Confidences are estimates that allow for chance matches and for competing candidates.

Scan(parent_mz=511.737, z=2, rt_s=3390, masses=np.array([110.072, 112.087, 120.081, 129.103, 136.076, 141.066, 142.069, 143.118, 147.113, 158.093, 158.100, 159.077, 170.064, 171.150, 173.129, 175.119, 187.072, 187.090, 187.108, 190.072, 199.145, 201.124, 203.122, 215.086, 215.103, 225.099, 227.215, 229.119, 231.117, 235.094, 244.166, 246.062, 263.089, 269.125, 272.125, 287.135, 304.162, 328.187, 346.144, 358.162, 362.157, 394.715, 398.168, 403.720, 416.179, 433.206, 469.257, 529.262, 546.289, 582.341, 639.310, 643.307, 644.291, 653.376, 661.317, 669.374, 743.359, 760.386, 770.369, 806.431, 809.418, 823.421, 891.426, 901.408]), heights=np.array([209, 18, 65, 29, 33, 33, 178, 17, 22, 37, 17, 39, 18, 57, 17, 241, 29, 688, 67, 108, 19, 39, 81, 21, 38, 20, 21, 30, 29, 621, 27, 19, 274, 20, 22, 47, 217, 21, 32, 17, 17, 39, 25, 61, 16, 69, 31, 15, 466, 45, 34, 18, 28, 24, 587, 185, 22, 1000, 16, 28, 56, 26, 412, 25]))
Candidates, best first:
1. MMVDLEER | very strong
Elemental formula: C41H71N11O15S2
Calculated monoisotopic mass: 1021.4573 Da
Share of listed intensity explained: 66%
Backbone bonds with an ion: 7 of 7
Source protein: Myosin-10 isoform X1 (myh10, A0A8M3BA62)
Neutral mass: 1021.459 Da
Stretches of unproven order: none
Assignments: {"y6": 760.386, "a2": 235.094, "y5": 661.317, "y4": 546.289, "y7": 891.426, "b2": 263.089, "y1": 175.119, "y2": 304.162, "int MV-CO": 203.122, "y3": 433.206, "int VD-CO": 187.108, "y2-NH3": 287.135, "int DL-CO": 201.124, "int VD": 215.103, "y1-NH3": 158.093, "int MVD": 346.144, "int DL": 229.119, "int MV": 231.117, "y5-NH3": 644.291, "y6-NH3": 743.359, "int VDL": 328.187, "immonium R-NH3": 112.087, "y5-H2O": 643.307, "int DLE": 358.162, "b3": 362.157, "y3-NH3": 416.179, "y4-NH3": 529.262}

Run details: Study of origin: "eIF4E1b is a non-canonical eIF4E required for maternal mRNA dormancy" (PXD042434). The origin of the sample is Danio rerio. Digestion protease: trypsin. Fragmentation = HCD.